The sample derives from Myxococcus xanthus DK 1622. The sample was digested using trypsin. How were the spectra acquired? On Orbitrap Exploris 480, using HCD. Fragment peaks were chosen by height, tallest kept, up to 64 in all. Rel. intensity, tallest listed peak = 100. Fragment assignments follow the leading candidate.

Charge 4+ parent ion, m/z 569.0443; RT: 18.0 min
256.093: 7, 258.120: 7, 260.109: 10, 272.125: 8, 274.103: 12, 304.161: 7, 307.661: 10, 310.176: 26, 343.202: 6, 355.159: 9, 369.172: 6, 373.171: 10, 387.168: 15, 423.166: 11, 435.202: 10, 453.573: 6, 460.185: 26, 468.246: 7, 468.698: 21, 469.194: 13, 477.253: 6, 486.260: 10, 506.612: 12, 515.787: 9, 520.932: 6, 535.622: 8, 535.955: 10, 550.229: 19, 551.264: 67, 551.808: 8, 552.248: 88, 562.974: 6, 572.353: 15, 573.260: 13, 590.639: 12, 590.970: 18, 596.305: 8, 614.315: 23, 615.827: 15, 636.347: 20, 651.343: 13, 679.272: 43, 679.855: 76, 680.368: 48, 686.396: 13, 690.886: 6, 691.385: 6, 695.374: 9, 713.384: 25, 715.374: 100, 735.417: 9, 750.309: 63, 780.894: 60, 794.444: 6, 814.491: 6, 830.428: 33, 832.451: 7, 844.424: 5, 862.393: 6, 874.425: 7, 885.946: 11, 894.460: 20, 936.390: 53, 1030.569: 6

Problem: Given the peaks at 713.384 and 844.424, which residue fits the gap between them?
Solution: They sit 131.040 apart, and that matches methionine (M) (residue mass 131.040).

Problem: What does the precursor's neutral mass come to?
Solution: 2272.148 Da. Working: subtract the proton mass 1.00728 from the m/z, then multiply by 4.

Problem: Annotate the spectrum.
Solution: {"256.093": "internal GDT-18", "260.109": "internal MAG", "272.125": "b3", "274.103": "internal GDT", "355.159": "b4-18", "373.171": "b4", "453.573": "y13(3+)", "468.246": "b5-18", "477.253": "y14(3+)", "486.260": "b5", "515.787": "y9(2+)", "520.932": "y15(3+)", "572.353": "y5", "596.305": "b6-18", "614.315": "b6", "615.827": "y11(2+)", "651.343": "y12(2+)", "679.855": "y13(2+)", "686.396": "y6", "695.374": "b7-18", "713.384": "b7", "715.374": "y14(2+)", "780.894": "y15(2+)", "814.491": "y7", "830.428": "y16(2+)", "844.424": "b8", "885.946": "y17-17(2+)", "894.460": "y17(2+)", "1030.569": "y9"}

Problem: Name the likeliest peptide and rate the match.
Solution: VGDTIQVMAGAEASEKNPATKR (high, 99%)
Apparently also in the isolation window: AEWAEDMER/2 at m/z 568.73, with y2 304.161, b3 387.168, y3 435.202, y4 550.229, y5 679.272, y6 750.309, y7 936.390